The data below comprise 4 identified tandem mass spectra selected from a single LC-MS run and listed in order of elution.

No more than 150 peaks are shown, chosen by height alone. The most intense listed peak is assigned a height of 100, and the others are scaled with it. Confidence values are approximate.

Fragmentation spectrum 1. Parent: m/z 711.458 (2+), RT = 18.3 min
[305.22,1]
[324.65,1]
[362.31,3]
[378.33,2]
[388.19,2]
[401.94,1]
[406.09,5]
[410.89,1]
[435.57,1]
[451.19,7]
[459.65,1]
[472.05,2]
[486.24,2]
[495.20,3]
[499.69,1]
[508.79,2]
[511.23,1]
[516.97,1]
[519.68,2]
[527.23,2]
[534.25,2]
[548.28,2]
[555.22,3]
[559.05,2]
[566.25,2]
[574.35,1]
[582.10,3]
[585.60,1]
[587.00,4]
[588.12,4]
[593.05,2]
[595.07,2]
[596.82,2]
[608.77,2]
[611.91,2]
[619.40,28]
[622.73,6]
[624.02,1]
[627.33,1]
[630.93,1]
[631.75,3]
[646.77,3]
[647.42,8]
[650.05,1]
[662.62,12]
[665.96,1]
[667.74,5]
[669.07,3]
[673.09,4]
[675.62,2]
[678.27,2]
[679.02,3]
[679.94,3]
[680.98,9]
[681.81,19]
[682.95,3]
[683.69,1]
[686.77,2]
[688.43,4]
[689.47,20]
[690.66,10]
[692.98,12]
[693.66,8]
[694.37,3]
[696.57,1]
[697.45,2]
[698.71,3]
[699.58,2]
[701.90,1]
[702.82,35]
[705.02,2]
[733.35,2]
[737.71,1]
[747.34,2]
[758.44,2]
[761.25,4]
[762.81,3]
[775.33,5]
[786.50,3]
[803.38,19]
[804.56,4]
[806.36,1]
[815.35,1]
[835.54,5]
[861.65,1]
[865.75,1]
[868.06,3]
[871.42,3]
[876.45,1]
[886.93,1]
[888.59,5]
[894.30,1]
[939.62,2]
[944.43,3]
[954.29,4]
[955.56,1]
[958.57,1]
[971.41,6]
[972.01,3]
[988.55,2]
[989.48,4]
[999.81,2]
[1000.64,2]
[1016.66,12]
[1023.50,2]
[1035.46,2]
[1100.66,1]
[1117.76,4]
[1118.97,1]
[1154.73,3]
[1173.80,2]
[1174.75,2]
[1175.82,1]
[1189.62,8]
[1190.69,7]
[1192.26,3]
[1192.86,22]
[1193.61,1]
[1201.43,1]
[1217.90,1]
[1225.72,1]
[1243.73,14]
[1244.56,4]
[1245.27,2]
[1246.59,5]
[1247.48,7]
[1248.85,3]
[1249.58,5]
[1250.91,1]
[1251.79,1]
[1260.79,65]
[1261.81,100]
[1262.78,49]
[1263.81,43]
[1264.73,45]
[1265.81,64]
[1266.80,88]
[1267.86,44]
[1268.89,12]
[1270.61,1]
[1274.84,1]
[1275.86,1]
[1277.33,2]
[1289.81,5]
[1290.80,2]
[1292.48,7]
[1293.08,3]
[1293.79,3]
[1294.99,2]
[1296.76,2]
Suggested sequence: [TMTpro]-TQIRPAK[TMTpro] (prob. 90%)
PTMs: a TMTpro tag on the N-terminus and a TMTpro tag on K7
Molecular formula: C51[13C]14H114N14[15N]4O16
Explained intensity: 12%
Organism: Mus musculus
Labelled peaks: 702.82 p-H2O^2, 619.40 y3 or a3, 803.38 b4, 1016.66 y6, 647.42 b3, 451.19 y1, 888.59 y5, 804.56 b4 13C, 786.50 b4-NH3, 534.25 b2

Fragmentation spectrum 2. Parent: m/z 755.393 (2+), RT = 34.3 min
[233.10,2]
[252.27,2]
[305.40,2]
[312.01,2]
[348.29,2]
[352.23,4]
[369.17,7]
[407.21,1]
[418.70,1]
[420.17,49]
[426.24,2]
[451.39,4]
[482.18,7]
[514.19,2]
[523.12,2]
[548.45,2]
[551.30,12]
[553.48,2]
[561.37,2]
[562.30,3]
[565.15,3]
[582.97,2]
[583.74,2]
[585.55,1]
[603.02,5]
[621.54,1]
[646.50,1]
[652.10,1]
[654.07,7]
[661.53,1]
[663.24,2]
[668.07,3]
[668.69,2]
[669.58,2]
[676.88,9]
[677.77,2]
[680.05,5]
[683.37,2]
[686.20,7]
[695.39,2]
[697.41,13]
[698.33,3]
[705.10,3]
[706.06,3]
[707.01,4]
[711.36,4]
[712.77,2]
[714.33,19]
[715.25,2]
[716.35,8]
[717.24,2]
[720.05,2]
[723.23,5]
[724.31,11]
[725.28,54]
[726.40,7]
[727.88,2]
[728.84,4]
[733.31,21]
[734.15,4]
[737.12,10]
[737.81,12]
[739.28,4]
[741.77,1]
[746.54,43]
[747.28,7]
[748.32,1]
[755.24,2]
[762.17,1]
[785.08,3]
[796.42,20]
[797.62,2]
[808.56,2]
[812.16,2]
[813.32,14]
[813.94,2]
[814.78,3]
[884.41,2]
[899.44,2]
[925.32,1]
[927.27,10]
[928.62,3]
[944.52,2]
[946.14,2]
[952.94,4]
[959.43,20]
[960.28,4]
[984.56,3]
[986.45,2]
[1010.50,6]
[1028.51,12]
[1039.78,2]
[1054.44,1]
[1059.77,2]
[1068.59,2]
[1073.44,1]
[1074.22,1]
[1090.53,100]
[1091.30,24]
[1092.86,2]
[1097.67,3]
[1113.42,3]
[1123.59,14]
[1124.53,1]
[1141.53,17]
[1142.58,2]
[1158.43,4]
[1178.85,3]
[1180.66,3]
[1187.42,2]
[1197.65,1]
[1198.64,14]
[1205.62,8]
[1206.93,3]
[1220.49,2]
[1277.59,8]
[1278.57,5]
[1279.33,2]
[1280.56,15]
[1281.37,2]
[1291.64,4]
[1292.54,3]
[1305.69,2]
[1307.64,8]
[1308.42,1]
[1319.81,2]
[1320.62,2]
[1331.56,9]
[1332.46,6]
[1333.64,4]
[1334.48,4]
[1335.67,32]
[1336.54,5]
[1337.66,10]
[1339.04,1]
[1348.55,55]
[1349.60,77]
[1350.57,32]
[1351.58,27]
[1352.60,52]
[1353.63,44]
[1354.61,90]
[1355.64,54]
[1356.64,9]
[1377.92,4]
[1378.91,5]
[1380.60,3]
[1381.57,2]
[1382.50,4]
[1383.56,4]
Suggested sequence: [TMTpro]-DMYVNTIGHR (prob. 99%)
PTMs: a TMTpro tag on the N-terminus
Molecular formula: C59[13C]7H105N17[15N]2O19S
Explained intensity: 32%
Organism: Mus musculus
Labelled peaks: 1090.53 y9, 420.17 b1, 746.54 p-H2O^2, 1335.67 b9, 959.43 y8, 796.42 y7, 714.33 b3, 1141.53 b7, 1123.59 b7-H2O, 813.32 b4, 1198.64 b8, 697.41 y6, 1028.51 b6, 551.30 b2, 1307.64 a9, 482.18 y4, 369.17 y3, 1010.50 b6-H2O, 1336.54 b9 13C, 352.23 y3-NH3, 960.28 y8 13C, 1180.66 b8-H2O, 698.33 y6 13C, 899.44 a5, 715.25 b3 13C, 1142.58 b7 13C

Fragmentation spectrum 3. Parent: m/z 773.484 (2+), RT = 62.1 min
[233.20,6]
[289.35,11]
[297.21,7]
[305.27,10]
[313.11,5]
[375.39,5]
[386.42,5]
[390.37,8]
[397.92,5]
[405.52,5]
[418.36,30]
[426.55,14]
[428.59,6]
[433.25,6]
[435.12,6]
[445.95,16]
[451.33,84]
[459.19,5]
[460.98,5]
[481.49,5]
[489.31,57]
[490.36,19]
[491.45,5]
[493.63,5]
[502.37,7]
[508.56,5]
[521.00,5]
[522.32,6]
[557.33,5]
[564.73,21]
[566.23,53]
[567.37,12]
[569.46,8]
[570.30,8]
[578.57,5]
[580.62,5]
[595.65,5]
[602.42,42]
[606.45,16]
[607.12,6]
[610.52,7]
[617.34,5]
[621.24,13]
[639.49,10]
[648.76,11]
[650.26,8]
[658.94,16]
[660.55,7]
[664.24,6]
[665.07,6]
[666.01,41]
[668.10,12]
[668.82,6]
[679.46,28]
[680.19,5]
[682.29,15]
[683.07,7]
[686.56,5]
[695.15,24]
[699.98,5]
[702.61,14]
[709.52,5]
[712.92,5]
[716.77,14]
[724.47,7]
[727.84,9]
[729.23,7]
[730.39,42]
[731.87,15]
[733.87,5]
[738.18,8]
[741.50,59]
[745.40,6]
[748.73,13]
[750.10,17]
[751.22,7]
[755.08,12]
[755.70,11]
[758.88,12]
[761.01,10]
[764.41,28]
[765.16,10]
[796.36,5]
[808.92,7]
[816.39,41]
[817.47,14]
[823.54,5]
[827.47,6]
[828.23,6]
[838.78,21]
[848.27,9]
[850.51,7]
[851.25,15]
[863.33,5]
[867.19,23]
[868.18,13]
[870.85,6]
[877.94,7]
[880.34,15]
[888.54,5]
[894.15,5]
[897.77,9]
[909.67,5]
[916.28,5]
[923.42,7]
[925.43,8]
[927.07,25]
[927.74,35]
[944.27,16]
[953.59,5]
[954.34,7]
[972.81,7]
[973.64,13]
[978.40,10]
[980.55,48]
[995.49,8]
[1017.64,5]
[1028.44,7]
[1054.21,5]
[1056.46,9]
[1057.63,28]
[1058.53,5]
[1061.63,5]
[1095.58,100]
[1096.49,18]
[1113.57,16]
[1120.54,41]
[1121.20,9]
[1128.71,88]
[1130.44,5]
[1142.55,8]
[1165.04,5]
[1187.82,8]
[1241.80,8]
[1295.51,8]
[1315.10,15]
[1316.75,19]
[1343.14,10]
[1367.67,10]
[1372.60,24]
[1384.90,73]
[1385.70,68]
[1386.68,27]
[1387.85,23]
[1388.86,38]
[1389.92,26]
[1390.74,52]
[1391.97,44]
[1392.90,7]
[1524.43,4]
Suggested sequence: [TMTpro]-IAIQHLDK[TMTpro] (prob. 99%)
PTMs: a TMTpro tag on the N-terminus and a TMTpro tag on K8
Molecular formula: C58[13C]14H122N14[15N]4O18
Explained intensity: 33%
Organism: Mus musculus
Labelled peaks: 1095.58 b7, 1128.71 y7, 451.33 y1, 489.31 b2, 566.23 y2, 980.55 b6, 730.39 b4, 602.42 b3, 816.39 y4, 418.36 b1, 679.46 y3, 764.41 p-H2O^2, 1057.63 y6, 564.73 y7^2, 490.36 b2 13C, 1096.49 b7 13C, 817.47 y4 13C, 567.37 y2 13C, 390.37 a1, 850.51 b5-NH3, 433.25 y1-H2O, 1058.53 y6 13C

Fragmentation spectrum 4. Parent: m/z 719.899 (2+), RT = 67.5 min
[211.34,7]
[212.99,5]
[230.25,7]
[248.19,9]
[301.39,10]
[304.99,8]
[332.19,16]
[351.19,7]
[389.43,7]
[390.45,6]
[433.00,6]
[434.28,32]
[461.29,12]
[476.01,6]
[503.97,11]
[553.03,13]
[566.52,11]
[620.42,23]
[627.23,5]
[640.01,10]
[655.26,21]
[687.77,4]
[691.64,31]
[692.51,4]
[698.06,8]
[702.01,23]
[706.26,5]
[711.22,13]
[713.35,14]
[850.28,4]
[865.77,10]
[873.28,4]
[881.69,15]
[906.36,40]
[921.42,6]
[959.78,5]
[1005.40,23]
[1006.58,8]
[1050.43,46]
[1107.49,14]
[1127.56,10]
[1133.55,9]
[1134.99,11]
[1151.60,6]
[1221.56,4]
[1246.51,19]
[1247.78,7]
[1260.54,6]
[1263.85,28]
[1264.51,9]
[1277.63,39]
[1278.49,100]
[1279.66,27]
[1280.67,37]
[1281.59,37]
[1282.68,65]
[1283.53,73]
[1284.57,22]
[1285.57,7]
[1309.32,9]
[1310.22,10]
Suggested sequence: [TMTpro]-EVSVMAETIR (prob. 99%)
PTMs: a TMTpro tag on the N-terminus
Molecular formula: C55[13C]7H108N14[15N]2O20S
Explained intensity: 21%
Organism: Mus musculus
Labelled peaks: 1050.43 b7, 906.36 y8, 434.28 b1, 620.42 b3, 1005.40 y9, 1246.51 b9-H2O, 1133.55 b8-H2O, 1264.51 b9, 1006.58 y9 13C, 1151.60 b8, 921.42 b6, 850.28 b5

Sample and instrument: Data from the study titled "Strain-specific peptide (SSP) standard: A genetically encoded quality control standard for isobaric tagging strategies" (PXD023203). organism=Mus musculus. Sample details: material: liver; mixed channels: liver from 8 mouse strains (129S1/SvImJ, A/J, C57BL/6J, CAST/EiJ, NOD/ShiLtJ, NZO/HlLtJ, PWK/PhJ, WSB/EiJ). Enzyme used for proteolysis: trypsin. Acquisition details: instrument Orbitrap Eclipse, fragmentation CID. Low-resolution MS/MS; allow 0.5 m/z on fragment masses.